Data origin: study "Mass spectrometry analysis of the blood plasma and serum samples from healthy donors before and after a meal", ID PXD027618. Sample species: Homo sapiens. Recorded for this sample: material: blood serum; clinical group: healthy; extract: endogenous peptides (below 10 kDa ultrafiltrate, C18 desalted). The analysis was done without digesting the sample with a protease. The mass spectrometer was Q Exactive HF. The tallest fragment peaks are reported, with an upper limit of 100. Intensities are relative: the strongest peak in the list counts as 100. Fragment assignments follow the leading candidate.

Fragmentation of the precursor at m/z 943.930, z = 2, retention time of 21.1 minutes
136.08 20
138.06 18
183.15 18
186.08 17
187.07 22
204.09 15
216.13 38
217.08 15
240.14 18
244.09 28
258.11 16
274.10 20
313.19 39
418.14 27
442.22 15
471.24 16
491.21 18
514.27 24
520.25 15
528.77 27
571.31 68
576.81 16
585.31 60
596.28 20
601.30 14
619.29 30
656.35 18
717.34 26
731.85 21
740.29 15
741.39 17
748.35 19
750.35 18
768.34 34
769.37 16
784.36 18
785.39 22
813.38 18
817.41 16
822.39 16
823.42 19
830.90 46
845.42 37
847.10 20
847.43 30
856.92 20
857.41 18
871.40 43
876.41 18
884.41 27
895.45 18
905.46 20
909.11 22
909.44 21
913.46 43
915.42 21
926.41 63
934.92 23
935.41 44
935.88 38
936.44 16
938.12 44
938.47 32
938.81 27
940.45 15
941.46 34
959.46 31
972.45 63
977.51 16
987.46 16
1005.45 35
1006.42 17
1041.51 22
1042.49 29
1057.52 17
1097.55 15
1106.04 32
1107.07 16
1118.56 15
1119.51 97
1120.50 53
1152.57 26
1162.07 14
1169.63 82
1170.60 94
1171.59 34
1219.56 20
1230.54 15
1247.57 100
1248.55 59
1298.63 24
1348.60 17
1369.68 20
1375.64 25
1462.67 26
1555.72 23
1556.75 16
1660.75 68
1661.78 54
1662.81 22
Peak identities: 1247.57 y11, 1119.51 y10, 972.45 y9, 935.41 precursor-NH3^2+, 871.40 y8, 768.34 b7, 244.09 b3-H2O, 1462.67 y13, 1375.64 y12, 934.92 precursor-H2O^2+, 915.42 b8, 731.85 y13^2+, 136.08 Y immonium, 596.28 y5, 750.35 b7-H2O, 813.38 y14^2+, 784.36 y7, 1230.54 y11-NH3
Leading candidate: SSSYSKQFTSSTSYNRG (prob. 99%)
Mods: none
Formula: C79H119N23O31
Bonds covered: 9 of 16
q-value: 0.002
Protein: Fibrinogen alpha chain (FGA, P02671)
Position in protein: 576-592
Taxon: Homo sapiens